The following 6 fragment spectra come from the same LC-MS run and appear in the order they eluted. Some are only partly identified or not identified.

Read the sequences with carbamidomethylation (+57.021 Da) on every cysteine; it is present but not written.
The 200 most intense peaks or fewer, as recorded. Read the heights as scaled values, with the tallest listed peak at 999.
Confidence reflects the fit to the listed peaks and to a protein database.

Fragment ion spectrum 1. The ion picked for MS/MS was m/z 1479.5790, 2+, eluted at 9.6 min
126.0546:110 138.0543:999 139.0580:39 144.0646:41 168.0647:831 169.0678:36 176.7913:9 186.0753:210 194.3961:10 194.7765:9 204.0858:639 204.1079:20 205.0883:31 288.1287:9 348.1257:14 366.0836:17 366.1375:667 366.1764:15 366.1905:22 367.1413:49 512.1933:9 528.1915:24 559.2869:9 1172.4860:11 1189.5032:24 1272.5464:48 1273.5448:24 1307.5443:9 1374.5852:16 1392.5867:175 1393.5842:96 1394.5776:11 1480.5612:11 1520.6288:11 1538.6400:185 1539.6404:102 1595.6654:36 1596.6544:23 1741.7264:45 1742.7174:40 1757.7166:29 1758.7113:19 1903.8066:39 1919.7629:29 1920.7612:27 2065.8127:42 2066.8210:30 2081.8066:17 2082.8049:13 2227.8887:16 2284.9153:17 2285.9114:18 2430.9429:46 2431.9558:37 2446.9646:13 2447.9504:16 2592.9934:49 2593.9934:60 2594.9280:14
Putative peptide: no peptide assigned

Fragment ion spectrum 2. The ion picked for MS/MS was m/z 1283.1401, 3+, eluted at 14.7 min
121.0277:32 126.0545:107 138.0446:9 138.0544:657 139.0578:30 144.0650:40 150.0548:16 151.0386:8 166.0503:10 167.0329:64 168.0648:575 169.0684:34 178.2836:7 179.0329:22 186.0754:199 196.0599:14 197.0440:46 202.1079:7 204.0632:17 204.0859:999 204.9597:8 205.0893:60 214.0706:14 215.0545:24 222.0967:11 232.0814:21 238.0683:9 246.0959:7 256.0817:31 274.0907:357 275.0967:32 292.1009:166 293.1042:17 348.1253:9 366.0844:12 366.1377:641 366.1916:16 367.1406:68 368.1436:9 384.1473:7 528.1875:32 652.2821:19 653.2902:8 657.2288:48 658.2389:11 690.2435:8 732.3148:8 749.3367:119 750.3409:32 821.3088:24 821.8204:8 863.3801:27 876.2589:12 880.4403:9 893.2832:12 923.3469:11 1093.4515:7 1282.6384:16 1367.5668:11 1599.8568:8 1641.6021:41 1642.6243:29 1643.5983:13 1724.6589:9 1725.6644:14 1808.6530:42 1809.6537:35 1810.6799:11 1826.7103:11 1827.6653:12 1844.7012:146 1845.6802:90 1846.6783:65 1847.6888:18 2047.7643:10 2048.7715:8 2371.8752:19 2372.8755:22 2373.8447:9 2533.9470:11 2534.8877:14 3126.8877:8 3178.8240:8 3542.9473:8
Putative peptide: N[Glycan:HexNAc4Hex5NeuAc2]CCNTENPPGCYR as its M+1 isotope (confidence 90%)
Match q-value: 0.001
Peak annotations:
HexNAc fragment 138.05
HexNAc fragment iso1 139.06
HexNAc fragment 144.07
HexNAc-2H2O 168.06
HexNAc-2H2O iso1 169.07
HexNAc-H2O 186.08
HexNAc 204.09
HexNAc iso1 205.09
NeuAc-H2O 274.09
NeuAc-H2O iso1 275.10
NeuAc 292.10
NeuAc iso1 293.10
HexHexNAc 366.14
HexHexNAc iso1 367.14
HexHexNAc iso2 368.14
Hex2HexNAc 528.19
y5 652.28
y5 iso1 653.29
HexHexNAcNeuAc 657.23
y6 749.34
y6 iso1 750.34
Y0^2 821.31
y7 863.38
b7-17 876.26
b7 893.28
Y0 1641.60
Y1 1844.70
Y2 2047.76
Y2 iso1 2048.77
Y4 2371.88
Y4 iso1 2372.88
Y5 2533.95

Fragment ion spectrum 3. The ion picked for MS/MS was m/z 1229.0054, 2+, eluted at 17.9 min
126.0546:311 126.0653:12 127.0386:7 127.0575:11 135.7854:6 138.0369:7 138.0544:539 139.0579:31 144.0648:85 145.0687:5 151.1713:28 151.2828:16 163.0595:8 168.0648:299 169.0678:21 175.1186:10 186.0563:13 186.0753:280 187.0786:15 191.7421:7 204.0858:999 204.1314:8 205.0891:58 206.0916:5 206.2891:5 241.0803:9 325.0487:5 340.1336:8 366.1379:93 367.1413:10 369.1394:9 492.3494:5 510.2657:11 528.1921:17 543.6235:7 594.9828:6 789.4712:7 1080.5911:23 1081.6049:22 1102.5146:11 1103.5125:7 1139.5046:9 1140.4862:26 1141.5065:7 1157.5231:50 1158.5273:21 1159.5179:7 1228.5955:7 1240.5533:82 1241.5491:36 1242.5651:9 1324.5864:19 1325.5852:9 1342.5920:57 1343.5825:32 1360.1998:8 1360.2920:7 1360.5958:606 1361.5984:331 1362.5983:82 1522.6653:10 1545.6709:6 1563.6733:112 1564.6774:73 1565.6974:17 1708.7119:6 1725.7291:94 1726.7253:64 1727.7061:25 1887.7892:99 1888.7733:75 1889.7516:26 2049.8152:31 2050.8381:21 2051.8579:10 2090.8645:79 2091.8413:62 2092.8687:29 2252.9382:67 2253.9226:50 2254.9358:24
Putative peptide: no peptide assigned

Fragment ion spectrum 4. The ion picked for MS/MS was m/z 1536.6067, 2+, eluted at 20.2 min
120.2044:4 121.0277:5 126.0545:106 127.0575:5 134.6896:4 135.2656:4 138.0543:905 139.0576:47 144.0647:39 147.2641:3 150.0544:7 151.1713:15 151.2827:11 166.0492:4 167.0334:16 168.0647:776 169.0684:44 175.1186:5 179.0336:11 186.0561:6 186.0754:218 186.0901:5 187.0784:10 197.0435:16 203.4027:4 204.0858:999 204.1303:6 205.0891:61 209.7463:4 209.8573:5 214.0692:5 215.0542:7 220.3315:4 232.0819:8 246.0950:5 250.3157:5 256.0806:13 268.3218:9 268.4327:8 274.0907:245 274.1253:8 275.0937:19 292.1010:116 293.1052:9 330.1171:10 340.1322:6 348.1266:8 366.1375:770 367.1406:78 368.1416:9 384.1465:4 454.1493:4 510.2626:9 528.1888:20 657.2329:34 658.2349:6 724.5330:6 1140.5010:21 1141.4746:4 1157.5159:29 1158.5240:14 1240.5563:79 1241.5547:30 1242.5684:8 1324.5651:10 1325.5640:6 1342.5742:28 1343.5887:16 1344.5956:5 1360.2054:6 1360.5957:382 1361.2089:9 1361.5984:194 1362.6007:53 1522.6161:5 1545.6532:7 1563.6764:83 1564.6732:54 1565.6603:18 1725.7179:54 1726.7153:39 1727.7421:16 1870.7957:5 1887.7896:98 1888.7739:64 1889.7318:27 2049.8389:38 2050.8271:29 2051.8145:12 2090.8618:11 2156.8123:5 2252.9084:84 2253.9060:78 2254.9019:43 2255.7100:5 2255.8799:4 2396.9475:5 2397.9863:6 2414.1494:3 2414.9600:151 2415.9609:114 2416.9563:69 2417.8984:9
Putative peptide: unknown

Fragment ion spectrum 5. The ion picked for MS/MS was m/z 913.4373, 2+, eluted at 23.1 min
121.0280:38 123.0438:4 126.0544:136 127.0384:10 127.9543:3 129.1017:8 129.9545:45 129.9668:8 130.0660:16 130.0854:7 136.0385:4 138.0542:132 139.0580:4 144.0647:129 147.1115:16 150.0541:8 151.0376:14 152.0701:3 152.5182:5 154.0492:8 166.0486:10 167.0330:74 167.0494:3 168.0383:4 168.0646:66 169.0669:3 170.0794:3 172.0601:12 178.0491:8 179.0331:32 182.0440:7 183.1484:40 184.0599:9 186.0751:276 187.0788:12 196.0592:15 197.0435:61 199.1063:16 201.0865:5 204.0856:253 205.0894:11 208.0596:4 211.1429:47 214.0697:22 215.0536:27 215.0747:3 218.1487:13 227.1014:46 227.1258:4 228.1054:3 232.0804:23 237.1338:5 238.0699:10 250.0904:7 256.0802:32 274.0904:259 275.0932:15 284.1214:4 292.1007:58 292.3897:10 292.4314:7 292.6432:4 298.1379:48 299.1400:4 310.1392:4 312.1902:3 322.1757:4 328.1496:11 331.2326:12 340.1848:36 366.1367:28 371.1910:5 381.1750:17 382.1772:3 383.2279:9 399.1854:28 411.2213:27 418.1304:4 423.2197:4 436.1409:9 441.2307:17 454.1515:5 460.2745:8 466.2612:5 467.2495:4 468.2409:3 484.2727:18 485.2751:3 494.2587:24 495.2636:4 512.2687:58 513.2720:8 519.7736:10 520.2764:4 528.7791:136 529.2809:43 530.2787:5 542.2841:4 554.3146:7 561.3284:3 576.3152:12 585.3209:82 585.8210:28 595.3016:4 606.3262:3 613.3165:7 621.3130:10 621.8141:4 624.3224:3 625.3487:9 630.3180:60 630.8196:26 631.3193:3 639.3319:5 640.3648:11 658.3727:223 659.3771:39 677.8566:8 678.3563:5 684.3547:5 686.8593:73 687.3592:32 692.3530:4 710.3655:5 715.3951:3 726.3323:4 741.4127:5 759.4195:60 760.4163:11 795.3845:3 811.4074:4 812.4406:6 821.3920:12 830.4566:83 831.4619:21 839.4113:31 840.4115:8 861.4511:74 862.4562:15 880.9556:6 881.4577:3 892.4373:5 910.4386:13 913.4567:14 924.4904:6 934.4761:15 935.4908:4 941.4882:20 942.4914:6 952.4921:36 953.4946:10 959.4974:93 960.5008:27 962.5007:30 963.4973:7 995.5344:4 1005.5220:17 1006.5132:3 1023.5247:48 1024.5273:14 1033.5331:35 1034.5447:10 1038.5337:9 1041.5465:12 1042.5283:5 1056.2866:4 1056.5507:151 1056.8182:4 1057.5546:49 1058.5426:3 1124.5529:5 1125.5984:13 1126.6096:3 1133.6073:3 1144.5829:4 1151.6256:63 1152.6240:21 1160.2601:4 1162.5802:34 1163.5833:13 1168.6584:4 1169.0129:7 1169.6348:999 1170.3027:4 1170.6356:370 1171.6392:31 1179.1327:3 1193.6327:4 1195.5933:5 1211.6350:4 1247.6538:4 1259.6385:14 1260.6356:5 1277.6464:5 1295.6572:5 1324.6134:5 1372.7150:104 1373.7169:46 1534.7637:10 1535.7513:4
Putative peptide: no peptide assigned

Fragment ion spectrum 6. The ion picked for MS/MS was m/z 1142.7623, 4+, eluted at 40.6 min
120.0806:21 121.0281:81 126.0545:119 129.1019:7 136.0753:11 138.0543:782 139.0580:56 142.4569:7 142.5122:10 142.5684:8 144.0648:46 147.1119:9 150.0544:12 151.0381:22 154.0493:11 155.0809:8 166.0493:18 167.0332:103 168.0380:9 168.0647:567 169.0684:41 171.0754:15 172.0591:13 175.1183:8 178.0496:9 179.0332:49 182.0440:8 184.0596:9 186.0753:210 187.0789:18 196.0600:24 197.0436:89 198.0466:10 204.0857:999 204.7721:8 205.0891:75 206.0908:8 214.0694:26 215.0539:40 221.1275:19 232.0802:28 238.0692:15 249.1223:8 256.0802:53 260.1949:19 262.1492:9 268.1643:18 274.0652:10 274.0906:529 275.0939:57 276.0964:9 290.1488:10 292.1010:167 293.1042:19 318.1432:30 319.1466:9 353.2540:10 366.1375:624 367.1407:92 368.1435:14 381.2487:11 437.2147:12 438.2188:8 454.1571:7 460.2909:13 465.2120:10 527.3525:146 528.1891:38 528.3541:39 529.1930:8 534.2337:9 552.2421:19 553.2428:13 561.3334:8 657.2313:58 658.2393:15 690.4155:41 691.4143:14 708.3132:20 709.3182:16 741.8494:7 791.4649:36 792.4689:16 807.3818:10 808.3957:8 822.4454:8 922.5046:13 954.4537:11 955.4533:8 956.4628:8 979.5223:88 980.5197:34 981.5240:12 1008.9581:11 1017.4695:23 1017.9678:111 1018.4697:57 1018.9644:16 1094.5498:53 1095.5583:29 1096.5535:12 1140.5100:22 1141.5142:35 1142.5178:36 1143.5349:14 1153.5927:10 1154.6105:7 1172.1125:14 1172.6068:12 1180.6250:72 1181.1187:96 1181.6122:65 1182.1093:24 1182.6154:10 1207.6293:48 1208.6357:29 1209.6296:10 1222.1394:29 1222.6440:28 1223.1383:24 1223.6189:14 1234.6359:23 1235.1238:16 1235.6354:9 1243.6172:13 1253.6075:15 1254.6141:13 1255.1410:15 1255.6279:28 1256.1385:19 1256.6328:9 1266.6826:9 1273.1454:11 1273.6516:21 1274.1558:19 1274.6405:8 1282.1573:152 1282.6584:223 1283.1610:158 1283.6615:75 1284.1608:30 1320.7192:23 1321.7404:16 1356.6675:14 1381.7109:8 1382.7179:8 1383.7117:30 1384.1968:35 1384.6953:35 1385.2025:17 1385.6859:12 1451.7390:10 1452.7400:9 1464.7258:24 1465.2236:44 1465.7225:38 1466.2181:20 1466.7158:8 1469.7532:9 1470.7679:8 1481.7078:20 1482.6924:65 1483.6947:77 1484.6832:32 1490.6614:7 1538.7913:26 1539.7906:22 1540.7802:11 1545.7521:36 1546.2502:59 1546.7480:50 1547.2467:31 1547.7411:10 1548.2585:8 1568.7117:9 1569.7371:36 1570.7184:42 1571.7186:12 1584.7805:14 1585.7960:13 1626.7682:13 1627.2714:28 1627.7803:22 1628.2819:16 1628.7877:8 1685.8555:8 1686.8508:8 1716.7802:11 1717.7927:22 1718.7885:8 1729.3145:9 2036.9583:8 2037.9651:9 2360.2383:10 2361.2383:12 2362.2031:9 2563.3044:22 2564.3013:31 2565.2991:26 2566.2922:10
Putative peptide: KAFITNFSMIIDGMTYPGIIK carrying about 2206 Da of N-glycan of unsettled composition, taking the precursor as the M+2 isotope peak (confidence 90%)
Peak annotations:
imm(F) 120.08
y1-18 129.10
imm(Y) 136.08
HexNAc fragment 138.05
HexNAc fragment iso1 139.06
HexNAc fragment 144.06
int(PG) 155.08
HexNAc-2H2O 168.06
HexNAc-2H2O iso1 169.07
HexNAc-H2O 186.08
HexNAc-H2O iso1 187.08
HexNAc 204.09
HexNAc iso1 205.09
HexNAc iso2 206.09
y2 260.19
int(PGI) 268.16
NeuAc-H2O 274.09
NeuAc-H2O iso1 275.09
NeuAc-H2O iso2 276.10
NeuAc 292.10
NeuAc iso1 293.10
int(YPG) 318.14
int(YPG) iso1 319.15
HexHexNAc 366.14
HexHexNAc iso1 367.14
HexHexNAc iso2 368.14
int(PGII) 381.25
b4 460.29
y5 527.35
Hex2HexNAc 528.19
y5 iso1 528.35
Hex2HexNAc iso1 529.19
HexHexNAcNeuAc 657.23
HexHexNAcNeuAc iso1 658.24
y6 690.42
y6 iso1 691.41
y7 791.46
y7 iso1 792.47
y8 922.50
y9 979.52
y9 iso1 980.52
y9 iso2 981.52
y10 1094.55
y10 iso1 1095.56
y10 iso2 1096.55
Y0^2 1180.63
Y0^2 iso1 1181.12
Y0^2 iso2 1181.61
Y0^2 iso3 1182.11
y11 1207.63
y11 iso1 1208.64
y11 iso2 1209.63
Y1^2 1282.16
Y1^2 iso1 1282.66
Y1^2 iso2 1283.16
Y1^2 iso3 1283.66
y12 1320.72
Y2^2 1383.71
y13 1451.74
y13 iso1 1452.74
Y3^2 1464.73
Y3^2 iso1 1465.22
Y3^2 iso2 1465.72
Y3^2 iso3 1466.22
y14 1538.79
y14 iso1 1539.79
Y4^2 1545.75
Y4^2 iso1 1546.25
Y4^2 iso2 1546.75
Y4^2 iso3 1547.25
Y5^2 1626.77
Y5^2 iso1 1627.27
Y5^2 iso2 1627.78
Y5^2 iso3 1628.28
Y0 2360.24
Y0 iso1 2361.24
Y1 2563.30
Y1 iso1 2564.30
Y1 iso2 2565.30
Y1 iso3 2566.29

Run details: The sample material stems from Homo sapiens. Sample conditions: material: cord blood serum; clinical group: HLA-conferred type 1 diabetes risk; time: birth. Proteolysis was carried out with trypsin. Mass spectrometer: Q Exactive HF. Fragmentation method: HCD.